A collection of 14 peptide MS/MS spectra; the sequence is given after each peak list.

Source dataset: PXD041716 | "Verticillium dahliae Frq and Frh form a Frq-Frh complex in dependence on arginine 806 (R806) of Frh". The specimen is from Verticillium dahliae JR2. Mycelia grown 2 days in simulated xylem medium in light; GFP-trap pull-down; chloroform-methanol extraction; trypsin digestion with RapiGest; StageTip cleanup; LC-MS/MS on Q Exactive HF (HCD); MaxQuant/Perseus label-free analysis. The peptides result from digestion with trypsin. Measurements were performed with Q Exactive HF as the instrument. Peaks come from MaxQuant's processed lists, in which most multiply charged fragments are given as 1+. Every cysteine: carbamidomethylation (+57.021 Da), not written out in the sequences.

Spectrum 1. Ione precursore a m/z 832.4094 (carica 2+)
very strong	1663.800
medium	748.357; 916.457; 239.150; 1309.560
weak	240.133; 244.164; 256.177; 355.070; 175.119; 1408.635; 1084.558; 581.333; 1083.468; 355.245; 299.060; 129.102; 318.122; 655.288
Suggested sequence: VRVPEYGDVWQCR
Estimated probability: 90%
Close rivals: none close
Modified residues: only the fixed ones
Matched intensity: 89%
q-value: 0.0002
Precursor neutral mass: 1662.804 Da
Peak assignments:
| m/z | ion |
|---|---|
| 175.119 | y1 |
| 239.150 | b2-NH3 |
| 256.177 | b2 |
| 318.122 | y2-NH3 |
| 355.245 | b3 |
| 655.288 | y10^2+ |
| 748.357 | y5 |
| 916.457 | b8 |
| 1083.468 | y8 |
| 1309.560 | y10 |
| 1408.635 | y11 |
| 1663.800 | prec |

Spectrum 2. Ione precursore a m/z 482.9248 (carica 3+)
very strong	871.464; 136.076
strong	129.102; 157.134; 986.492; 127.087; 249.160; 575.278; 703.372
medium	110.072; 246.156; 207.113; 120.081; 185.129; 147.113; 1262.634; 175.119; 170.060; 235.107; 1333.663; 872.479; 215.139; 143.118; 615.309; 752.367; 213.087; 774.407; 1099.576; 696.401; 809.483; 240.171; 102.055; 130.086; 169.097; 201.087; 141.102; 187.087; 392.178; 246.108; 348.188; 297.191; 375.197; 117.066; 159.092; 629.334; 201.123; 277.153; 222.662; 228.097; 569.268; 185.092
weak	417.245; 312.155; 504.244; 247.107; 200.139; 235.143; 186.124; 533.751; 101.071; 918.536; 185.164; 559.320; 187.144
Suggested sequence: LAYIDPAKAEEAR
Estimated probability: 99%
Close rivals: none close
Modified residues: none
Matched intensity: 64%
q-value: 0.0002
Protein: STI1 domain-containing protein (BJF96_g9530, A0A2J8DBF0)
Precursor neutral mass: 1445.753 Da
Peak assignments:
| m/z | ion |
|---|---|
| 102.055 | immonium E |
| 136.076 | immonium Y |
| 141.102 | internal-PA-CO |
| 157.134 | a2 |
| 169.097 | internal-PA |
| 175.119 | y1 |
| 185.092 | internal-DP-CO |
| 185.129 | b2 |
| 200.139 | internal-AK |
| 201.087 | internal-AE |
| 207.113 | internal-AY-CO |
| 213.087 | internal-DP |
| 235.107 | internal-AY |
| 246.156 | y2 |
| 249.160 | internal-YI-CO |
| 277.153 | internal-YI |
| 297.191 | internal-PAK |
| 348.188 | b3 |
| 375.197 | y3 |
| 392.178 | internal-YID |
| 504.244 | y4 |
| 575.278 | y5 |
| 703.372 | y6 |
| 774.407 | y7 |
| 871.464 | y8 |
| 872.479 | b8 |
| 986.492 | y9 |
| 1099.576 | y10 |
| 1262.634 | y11 |
| 1333.663 | y12 |

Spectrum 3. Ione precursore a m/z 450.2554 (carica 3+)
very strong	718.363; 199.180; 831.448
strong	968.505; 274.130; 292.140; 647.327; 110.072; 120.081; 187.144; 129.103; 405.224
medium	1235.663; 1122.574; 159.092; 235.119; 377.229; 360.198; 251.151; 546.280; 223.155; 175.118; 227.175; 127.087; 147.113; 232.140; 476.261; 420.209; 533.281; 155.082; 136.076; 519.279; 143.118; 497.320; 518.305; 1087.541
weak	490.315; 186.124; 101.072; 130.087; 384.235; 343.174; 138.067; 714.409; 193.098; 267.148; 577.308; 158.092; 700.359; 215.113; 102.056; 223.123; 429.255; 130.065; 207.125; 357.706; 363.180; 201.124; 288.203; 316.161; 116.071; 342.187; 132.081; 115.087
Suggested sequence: LLGPHLATWQGR
Estimated probability: 99%
Close rivals: none close
Modified residues: none
Matched intensity: 72%
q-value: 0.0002
Protein: LYC1 C-terminal domain-containing protein (BJF96_g3607, A0A2J8E052)
Precursor neutral mass: 1347.744 Da
Peak assignments:
| m/z | ion |
|---|---|
| 101.072 | immonium Q |
| 110.072 | immonium H |
| 127.087 | internal-GP-CO |
| 155.082 | internal-GP |
| 158.092 | y1-NH3 |
| 159.092 | immonium W |
| 175.118 | y1 |
| 199.180 | a2 |
| 207.125 | internal-PH-CO |
| 215.113 | y2-NH3 |
| 223.155 | internal-HL-CO |
| 227.175 | b2 |
| 232.140 | y2 |
| 235.119 | internal-PH |
| 251.151 | internal-HL |
| 292.140 | internal-GPH |
| 342.187 | y3-H2O |
| 343.174 | y3-NH3 |
| 360.198 | y3 |
| 405.224 | internal-LGPH |
| 490.315 | a5 |
| 518.305 | b5 |
| 533.281 | y9^2+ |
| 546.280 | y4 |
| 647.327 | y5 |
| 700.359 | y6-H2O |
| 718.363 | y6 |
| 831.448 | y7 |
| 968.505 | y8 |
| 1122.574 | y10 |
| 1235.663 | y11 |

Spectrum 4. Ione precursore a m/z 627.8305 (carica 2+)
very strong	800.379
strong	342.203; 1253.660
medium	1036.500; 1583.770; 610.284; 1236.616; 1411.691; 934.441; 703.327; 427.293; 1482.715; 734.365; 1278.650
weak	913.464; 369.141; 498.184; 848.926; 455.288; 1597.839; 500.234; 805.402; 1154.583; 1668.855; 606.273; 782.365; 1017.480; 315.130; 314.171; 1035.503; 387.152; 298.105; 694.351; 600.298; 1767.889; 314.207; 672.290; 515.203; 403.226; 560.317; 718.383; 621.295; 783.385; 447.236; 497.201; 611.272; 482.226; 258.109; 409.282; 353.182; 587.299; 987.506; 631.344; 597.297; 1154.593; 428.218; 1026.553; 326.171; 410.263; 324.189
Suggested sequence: LDLLPPGSDEAK
Estimated probability: 90%
Close rivals: none close
Modified residues: none
Matched intensity: 46%
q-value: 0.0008
Precursor neutral mass: 1253.646 Da
Peak assignments:
| m/z | ion |
|---|---|
| 314.207 | a3 |
| 324.189 | b3-H2O |
| 342.203 | b3 |
| 427.293 | a4 |
| 455.288 | b4 |
| 606.273 | y6 |
| 703.327 | y7 |
| 782.365 | y8-H2O |
| 800.379 | y8 |
| 913.464 | y9 |
| 1026.553 | y10 |

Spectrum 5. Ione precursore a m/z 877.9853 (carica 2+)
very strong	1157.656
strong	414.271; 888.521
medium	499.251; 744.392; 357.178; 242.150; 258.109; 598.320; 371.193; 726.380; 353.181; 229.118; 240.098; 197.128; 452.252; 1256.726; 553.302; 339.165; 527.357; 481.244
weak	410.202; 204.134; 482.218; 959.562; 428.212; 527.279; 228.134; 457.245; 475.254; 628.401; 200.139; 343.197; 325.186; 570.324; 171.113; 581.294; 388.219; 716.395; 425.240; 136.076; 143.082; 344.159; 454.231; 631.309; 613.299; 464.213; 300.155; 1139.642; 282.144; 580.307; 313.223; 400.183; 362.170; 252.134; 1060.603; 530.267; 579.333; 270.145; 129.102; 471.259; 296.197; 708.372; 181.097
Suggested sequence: AAVEQVPTAPYTLPLGK
Estimated probability: 99%
Close rivals: none close
Modified residues: none
Matched intensity: 82%
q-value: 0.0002
Precursor neutral mass: 1753.956 Da
Peak assignments:
| m/z | ion |
|---|---|
| 129.102 | y1-H2O |
| 136.076 | immonium Y |
| 143.082 | b2 |
| 171.113 | internal-AV |
| 197.128 | internal-VP |
| 200.139 | internal-QV-CO |
| 204.134 | y2 |
| 228.134 | internal-QV |
| 229.118 | internal-VE |
| 240.098 | internal-EQ-H2O |
| 242.150 | b3 |
| 252.134 | internal-PTA-H2O |
| 258.109 | internal-EQ |
| 270.145 | internal-PTA |
| 282.144 | internal-AVE-H2O |
| 300.155 | internal-AVE |
| 325.186 | internal-QVP |
| 339.165 | internal-VEQ-H2O |
| 343.197 | a4 |
| 344.159 | internal-PYT-H2O |
| 353.181 | b4-H2O |
| 357.178 | internal-VEQ |
| 362.170 | internal-PYT |
| 371.193 | b4 |
| 414.271 | y4 |
| 428.212 | internal-AVEQ |
| 454.231 | internal-EQVP |
| 471.259 | a5 |
| 475.254 | internal-PYTL |
| 481.244 | b5-H2O |
| 499.251 | b5 |
| 527.357 | y5 |
| 570.324 | y11-H2O^2+ |
| 579.333 | y11^2+ |
| 580.307 | b6-H2O |
| 581.294 | b6-NH3 |
| 598.320 | b6 |
| 628.401 | y6 |
| 631.309 | internal-PTAPYT |
| 888.521 | y8 |
| 959.562 | y9 |
| 1060.603 | y10 |
| 1139.642 | y11-H2O |
| 1157.656 | y11 |
| 1256.726 | y12 |

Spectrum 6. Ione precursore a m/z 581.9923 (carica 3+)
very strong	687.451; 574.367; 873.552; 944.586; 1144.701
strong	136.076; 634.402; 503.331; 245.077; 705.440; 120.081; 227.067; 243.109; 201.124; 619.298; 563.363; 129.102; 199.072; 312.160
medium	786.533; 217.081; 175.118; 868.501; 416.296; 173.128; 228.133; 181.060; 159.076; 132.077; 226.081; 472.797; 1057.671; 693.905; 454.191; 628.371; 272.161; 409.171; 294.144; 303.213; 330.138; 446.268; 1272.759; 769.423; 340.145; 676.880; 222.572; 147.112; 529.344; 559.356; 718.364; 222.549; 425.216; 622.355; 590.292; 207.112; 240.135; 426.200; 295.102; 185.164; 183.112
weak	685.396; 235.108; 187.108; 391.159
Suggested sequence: EDINQSLASVLASLRK
Estimated probability: 99%
Close rivals: none close
Modified residues: none
Matched intensity: 61%
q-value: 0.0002
Precursor neutral mass: 1742.955 Da
Peak assignments:
| m/z | ion |
|---|---|
| 129.102 | y1-H2O |
| 147.112 | y1 |
| 159.076 | internal-AS |
| 173.128 | internal-SL-CO |
| 183.112 | internal-SL-H2O |
| 187.108 | internal-SV |
| 201.124 | internal-SL |
| 217.081 | a2 |
| 227.067 | b2-H2O |
| 228.133 | internal-IN |
| 243.109 | internal-NQ |
| 245.077 | b2 |
| 272.161 | internal-SLA |
| 303.213 | y2 |
| 330.138 | internal-NQS |
| 416.296 | y3 |
| 454.191 | b4-H2O |
| 472.797 | y9^2+ |
| 503.331 | y4 |
| 529.344 | y10^2+ |
| 574.367 | y5 |
| 628.371 | y12-NH3^2+ |
| 685.396 | y13-NH3^2+ |
| 687.451 | y6 |
| 693.905 | y13^2+ |
| 873.552 | y8 |
| 944.586 | y9 |
| 1057.671 | y10 |
| 1144.701 | y11 |
| 1272.759 | y12 |

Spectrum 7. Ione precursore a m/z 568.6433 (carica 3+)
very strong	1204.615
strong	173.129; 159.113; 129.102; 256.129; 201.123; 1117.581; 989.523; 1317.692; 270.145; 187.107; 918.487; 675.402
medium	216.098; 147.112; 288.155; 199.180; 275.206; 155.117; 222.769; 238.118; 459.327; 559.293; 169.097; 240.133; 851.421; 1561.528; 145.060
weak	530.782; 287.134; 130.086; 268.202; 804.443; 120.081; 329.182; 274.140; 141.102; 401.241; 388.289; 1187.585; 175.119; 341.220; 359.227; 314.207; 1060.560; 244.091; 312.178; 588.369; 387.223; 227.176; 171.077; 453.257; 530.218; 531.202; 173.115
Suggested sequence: VSSIISGAANESEALKK
Estimated probability: 99%
Close rivals: none close
Modified residues: none
Matched intensity: 89%
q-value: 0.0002
Protein: DUF1687 domain-containing protein (BJF96_g8773, A0A2J8F9H1)
Precursor neutral mass: 1702.908 Da
Peak assignments:
| m/z | ion |
|---|---|
| 129.102 | y1-H2O |
| 130.086 | y1-NH3 |
| 145.060 | internal-SG |
| 147.112 | y1 |
| 159.113 | a2 |
| 169.097 | b2-H2O |
| 173.129 | internal-SI-CO |
| 187.107 | b2 |
| 199.180 | internal-II-CO |
| 201.123 | internal-SI |
| 216.098 | internal-SGA |
| 227.176 | internal-II |
| 244.091 | internal-NE |
| 256.129 | b3-H2O |
| 270.145 | internal-SSI-H2O |
| 274.140 | b3 |
| 275.206 | y2 |
| 287.134 | internal-SGAA |
| 288.155 | internal-SSI |
| 314.207 | internal-SII |
| 329.182 | internal-ISGA |
| 359.227 | a4 |
| 387.223 | b4 |
| 388.289 | y3 |
| 401.241 | internal-SSII |
| 459.327 | y4 |
| 530.782 | y10^2+ |
| 559.293 | y11^2+ |
| 588.369 | y5 |
| 675.402 | y6 |
| 804.443 | y7 |
| 918.487 | y8 |
| 989.523 | y9 |
| 1060.560 | y10 |
| 1117.581 | y11 |
| 1187.585 | y12-NH3 |
| 1204.615 | y12 |
| 1317.692 | y13 |

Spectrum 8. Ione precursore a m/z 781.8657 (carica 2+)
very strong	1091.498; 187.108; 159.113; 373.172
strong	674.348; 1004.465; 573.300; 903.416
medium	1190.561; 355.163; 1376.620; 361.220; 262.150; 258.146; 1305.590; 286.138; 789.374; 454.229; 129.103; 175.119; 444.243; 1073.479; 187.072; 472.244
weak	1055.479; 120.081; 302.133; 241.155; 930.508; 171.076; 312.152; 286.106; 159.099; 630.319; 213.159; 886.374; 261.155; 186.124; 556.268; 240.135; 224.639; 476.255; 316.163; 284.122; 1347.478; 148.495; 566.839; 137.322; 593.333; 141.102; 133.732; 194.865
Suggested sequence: SVADVSTNDTPDVSR
Estimated probability: 99%
Close rivals: none close
Modified residues: none
Matched intensity: 90%
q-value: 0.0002
Precursor neutral mass: 1561.717 Da
Peak assignments:
| m/z | ion |
|---|---|
| 159.113 | a2 |
| 175.119 | y1 |
| 187.072 | internal-AD |
| 187.108 | b2 |
| 240.135 | b3-H2O |
| 258.146 | b3 |
| 262.150 | y2 |
| 284.122 | internal-DVS-H2O |
| 286.138 | internal-VAD |
| 302.133 | internal-DVS |
| 355.163 | b4-H2O |
| 361.220 | y3 |
| 373.172 | b4 |
| 444.243 | a5 |
| 454.229 | b5-H2O |
| 472.244 | b5 |
| 556.268 | y5-NH3 |
| 573.300 | y5 |
| 674.348 | y6 |
| 789.374 | y7 |
| 903.416 | y8 |
| 1004.465 | y9 |
| 1073.479 | y10-H2O |
| 1091.498 | y10 |
| 1190.561 | y11 |
| 1305.590 | y12 |
| 1376.620 | y13 |

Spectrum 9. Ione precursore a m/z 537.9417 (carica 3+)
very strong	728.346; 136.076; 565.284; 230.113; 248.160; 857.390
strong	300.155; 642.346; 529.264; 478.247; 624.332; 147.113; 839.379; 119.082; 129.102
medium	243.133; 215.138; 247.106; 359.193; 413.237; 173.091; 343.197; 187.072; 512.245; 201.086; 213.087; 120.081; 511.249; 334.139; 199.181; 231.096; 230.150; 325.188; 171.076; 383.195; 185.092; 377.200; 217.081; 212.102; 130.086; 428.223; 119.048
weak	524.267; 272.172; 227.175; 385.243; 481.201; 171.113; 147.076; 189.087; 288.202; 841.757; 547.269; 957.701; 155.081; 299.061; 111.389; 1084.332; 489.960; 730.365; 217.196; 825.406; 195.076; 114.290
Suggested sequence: TQIGELLEYSTETK
Estimated probability: 99%
Close rivals: none close
Modified residues: none
Matched intensity: 82%
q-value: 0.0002
Protein: Ribosomal protein (BJF96_g1783, A0A2J8DSQ3)
Precursor neutral mass: 1610.803 Da
Peak assignments:
| m/z | ion |
|---|---|
| 129.102 | y1-H2O |
| 130.086 | y1-NH3 |
| 136.076 | immonium Y |
| 147.113 | y1 |
| 171.076 | internal-ST-H2O |
| 171.113 | internal-IG |
| 187.072 | internal-GE |
| 189.087 | internal-ST |
| 199.181 | internal-LL-CO |
| 212.102 | b2-H2O |
| 213.087 | b2-NH3 |
| 215.138 | internal-EL-CO |
| 227.175 | internal-LL |
| 230.113 | b2 |
| 230.150 | y2-H2O |
| 231.096 | internal-TE |
| 243.133 | internal-EL |
| 248.160 | y2 |
| 300.155 | internal-IGE |
| 325.188 | b3-H2O |
| 343.197 | b3 |
| 359.193 | y3-H2O |
| 377.200 | y3 |
| 383.195 | b4-NH3 |
| 413.237 | internal-IGEL |
| 478.247 | y4 |
| 511.249 | b5-H2O |
| 529.264 | b5 |
| 547.269 | y5-H2O |
| 565.284 | y5 |
| 624.332 | b6-H2O |
| 642.346 | b6 |
| 728.346 | y6 |
| 839.379 | y7-H2O |
| 857.390 | y7 |

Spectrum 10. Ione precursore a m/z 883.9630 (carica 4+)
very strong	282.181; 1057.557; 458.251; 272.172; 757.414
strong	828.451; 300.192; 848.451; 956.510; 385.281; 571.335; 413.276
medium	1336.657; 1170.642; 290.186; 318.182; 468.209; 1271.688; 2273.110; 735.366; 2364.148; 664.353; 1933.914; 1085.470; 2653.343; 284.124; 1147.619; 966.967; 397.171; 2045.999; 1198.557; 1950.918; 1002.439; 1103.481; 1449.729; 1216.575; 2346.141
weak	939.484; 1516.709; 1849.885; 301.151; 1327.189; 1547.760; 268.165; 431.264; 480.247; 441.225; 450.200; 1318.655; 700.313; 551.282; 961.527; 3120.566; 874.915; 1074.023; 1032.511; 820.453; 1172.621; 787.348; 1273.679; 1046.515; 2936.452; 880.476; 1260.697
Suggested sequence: LSVIPSPDAPVALPTKEEDSSQTITQAWLWPR
Estimated probability: 90%
Close rivals: none close
Modified residues: none
Matched intensity: 72%
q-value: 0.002
Protein: Pyruvate decarboxylase (BJF96_g10023, A0A2J8D0J1)
Precursor neutral mass: 3531.823 Da
Peak assignments:
| m/z | ion |
|---|---|
| 268.165 | internal-APV |
| 272.172 | y2 |
| 282.181 | b3-H2O |
| 284.124 | internal-PDA |
| 300.192 | b3 |
| 301.151 | internal-TQA |
| 385.281 | a4 |
| 397.171 | internal-PSPD |
| 413.276 | b4 |
| 441.225 | y3-NH3 |
| 458.251 | y3 |
| 468.209 | internal-PSPDA |
| 480.247 | internal-PDAPV |
| 551.282 | internal-PDAPVA |
| 571.335 | y4 |
| 700.313 | internal-PTKEED |
| 757.414 | y5 |
| 828.451 | y6 |
| 880.476 | b9 |
| 939.484 | y7-NH3 |
| 956.510 | y7 |
| 1057.557 | y8 |
| 1170.642 | y9 |
| 1271.688 | y10 |
| 1327.189 | y23^2+ |
| 2273.110 | y19 |
| 2653.343 | y23 |
| 3120.566 | y28 |

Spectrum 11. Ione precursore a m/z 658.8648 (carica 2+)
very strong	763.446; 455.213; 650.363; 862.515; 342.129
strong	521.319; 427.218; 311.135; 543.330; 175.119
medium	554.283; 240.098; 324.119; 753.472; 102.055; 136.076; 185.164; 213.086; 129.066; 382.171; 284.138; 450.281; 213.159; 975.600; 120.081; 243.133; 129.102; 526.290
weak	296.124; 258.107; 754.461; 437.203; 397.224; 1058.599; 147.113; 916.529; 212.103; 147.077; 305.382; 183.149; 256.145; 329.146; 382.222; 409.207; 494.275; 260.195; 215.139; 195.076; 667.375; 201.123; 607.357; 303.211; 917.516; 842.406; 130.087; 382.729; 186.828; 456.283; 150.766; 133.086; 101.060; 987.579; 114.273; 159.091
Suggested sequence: [Gln->pyro-Glu]-QTELVIEAFKR
Estimated probability: 99%
Close rivals: none close
Modified residues: cyclisation to pyroglutamate on the N-terminus
Matched intensity: 74%
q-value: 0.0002
Protein: Porphobilinogen deaminase (BJF96_g6748, A0A2J8BZ59)
Precursor neutral mass: 1315.715 Da
Peak assignments:
| m/z | ion |
|---|---|
| 102.055 | immonium E |
| 120.081 | immonium F |
| 175.119 | y1 |
| 185.164 | internal-LV-CO |
| 195.076 | b2-H2O |
| 213.086 | b2 |
| 213.159 | internal-LV |
| 215.139 | internal-EL-CO |
| 243.133 | internal-EL |
| 303.211 | y2 |
| 324.119 | b3-H2O |
| 342.129 | b3 |
| 382.222 | y6^2+ |
| 427.218 | a4 |
| 437.203 | b4-H2O |
| 450.281 | y3 |
| 455.213 | b4 |
| 521.319 | y4 |
| 526.290 | a5 |
| 554.283 | b5 |
| 650.363 | y5 |
| 667.375 | b6 |
| 763.446 | y6 |
| 862.515 | y7 |
| 975.600 | y8 |

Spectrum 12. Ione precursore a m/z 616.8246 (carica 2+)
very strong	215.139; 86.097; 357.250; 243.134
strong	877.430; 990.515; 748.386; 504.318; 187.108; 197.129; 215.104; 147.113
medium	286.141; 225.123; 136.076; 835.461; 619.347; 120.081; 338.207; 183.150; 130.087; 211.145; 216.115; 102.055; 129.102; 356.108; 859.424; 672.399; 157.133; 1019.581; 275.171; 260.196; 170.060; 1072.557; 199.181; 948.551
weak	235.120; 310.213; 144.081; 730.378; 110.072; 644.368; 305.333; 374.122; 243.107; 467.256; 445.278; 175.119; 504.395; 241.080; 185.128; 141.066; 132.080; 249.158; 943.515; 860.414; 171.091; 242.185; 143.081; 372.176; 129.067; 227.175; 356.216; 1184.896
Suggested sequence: ELLEEDFPLK
Estimated probability: 99%
Close rivals: none close
Modified residues: none
Matched intensity: 73%
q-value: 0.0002
Precursor neutral mass: 1231.635 Da
Peak assignments:
| m/z | ion |
|---|---|
| 86.097 | immonium L/I |
| 102.055 | a1 |
| 120.081 | immonium F |
| 129.102 | y1-H2O |
| 130.087 | y1-NH3 |
| 147.113 | y1 |
| 183.150 | internal-PL-CO |
| 199.181 | internal-LL-CO |
| 211.145 | internal-PL |
| 215.139 | a2 |
| 225.123 | b2-H2O |
| 227.175 | internal-LL |
| 242.185 | y2-H2O |
| 243.134 | b2 |
| 260.196 | y2 |
| 338.207 | b3-H2O |
| 356.108 | internal-EED-H2O |
| 356.216 | b3 |
| 357.250 | y3 |
| 372.176 | internal-LEE |
| 374.122 | internal-EED |
| 504.318 | y4 |
| 619.347 | y5 |
| 730.378 | y6-H2O |
| 748.386 | y6 |
| 859.424 | y7-H2O |
| 877.430 | y7 |
| 990.515 | y8 |

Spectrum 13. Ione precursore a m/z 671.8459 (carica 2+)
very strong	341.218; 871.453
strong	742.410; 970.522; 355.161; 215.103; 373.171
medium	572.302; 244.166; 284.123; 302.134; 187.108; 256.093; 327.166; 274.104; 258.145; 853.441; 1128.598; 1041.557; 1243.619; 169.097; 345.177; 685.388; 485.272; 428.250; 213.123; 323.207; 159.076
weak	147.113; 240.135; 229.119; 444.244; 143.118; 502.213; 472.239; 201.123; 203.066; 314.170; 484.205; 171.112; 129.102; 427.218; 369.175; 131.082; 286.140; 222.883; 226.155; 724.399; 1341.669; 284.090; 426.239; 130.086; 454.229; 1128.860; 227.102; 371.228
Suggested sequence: VDSAVEGLSGSPPK
Estimated probability: 99%
Close rivals: none close
Modified residues: none
Matched intensity: 92%
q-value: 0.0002
Protein: DUF6699 domain-containing protein (BJF96_g31, A0A2J8EHD7)
Precursor neutral mass: 1341.677 Da
Peak assignments:
| m/z | ion |
|---|---|
| 129.102 | y1-H2O |
| 130.086 | y1-NH3 |
| 131.082 | internal-SA-CO |
| 143.118 | internal-AV-CO |
| 147.113 | y1 |
| 159.076 | internal-SA |
| 171.112 | internal-AV |
| 187.108 | a2 |
| 201.123 | internal-LS |
| 203.066 | internal-DS |
| 215.103 | b2 |
| 226.155 | y2-H2O |
| 229.119 | internal-VE |
| 240.135 | internal-SAV-H2O |
| 244.166 | y2 |
| 256.093 | internal-DSA-H2O |
| 258.145 | internal-SAV |
| 274.104 | internal-DSA |
| 284.123 | b3-H2O |
| 286.140 | internal-VEG |
| 302.134 | b3 |
| 323.207 | y3-H2O |
| 341.218 | y3 |
| 345.177 | a4 |
| 355.161 | b4-H2O |
| 373.171 | b4 |
| 428.250 | y4 |
| 444.244 | a5 |
| 454.229 | b5-H2O |
| 472.239 | b5 |
| 485.272 | y5 |
| 572.302 | y6 |
| 685.388 | y7 |
| 724.399 | y8-H2O |
| 742.410 | y8 |
| 853.441 | y9-H2O |
| 871.453 | y9 |
| 970.522 | y10 |
| 1041.557 | y11 |
| 1128.598 | y12 |
| 1243.619 | y13 |

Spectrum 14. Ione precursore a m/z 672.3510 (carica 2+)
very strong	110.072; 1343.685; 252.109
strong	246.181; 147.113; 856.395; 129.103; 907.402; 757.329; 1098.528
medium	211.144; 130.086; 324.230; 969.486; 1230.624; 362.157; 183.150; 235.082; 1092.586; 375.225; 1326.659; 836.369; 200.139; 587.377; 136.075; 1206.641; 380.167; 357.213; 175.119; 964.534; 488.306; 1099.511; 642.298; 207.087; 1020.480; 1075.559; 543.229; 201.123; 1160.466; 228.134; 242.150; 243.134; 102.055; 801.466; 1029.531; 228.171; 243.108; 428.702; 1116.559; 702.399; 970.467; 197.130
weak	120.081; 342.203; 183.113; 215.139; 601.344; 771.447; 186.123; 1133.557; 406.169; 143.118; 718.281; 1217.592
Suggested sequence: HNQYVDVLEVK
Estimated probability: 99%
Close rivals: none close
Modified residues: none
Matched intensity: 63%
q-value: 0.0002
Precursor neutral mass: 1342.687 Da
Peak assignments:
| m/z | ion |
|---|---|
| 102.055 | immonium E |
| 110.072 | immonium H |
| 129.103 | y1-H2O |
| 130.086 | y1-NH3 |
| 136.075 | immonium Y |
| 147.113 | y1 |
| 215.139 | internal-LE-CO |
| 228.171 | y2-H2O |
| 235.082 | b2-NH3 |
| 243.108 | internal-NQ |
| 243.134 | internal-LE |
| 246.181 | y2 |
| 252.109 | b2 |
| 342.203 | internal-VLE |
| 357.213 | y3-H2O |
| 362.157 | b3-H2O |
| 375.225 | y3 |
| 380.167 | b3 |
| 406.169 | internal-NQY |
| 428.702 | b7^2+ |
| 488.306 | y4 |
| 543.229 | b4 |
| 587.377 | y5 |
| 642.298 | b5 |
| 702.399 | y6 |
| 757.329 | b6 |
| 801.466 | y7 |
| 856.395 | b7 |
| 964.534 | y8 |
| 969.486 | b8 |
| 1075.559 | y9-NH3 |
| 1092.586 | y9 |
| 1098.528 | b9 |
| 1206.641 | y10 |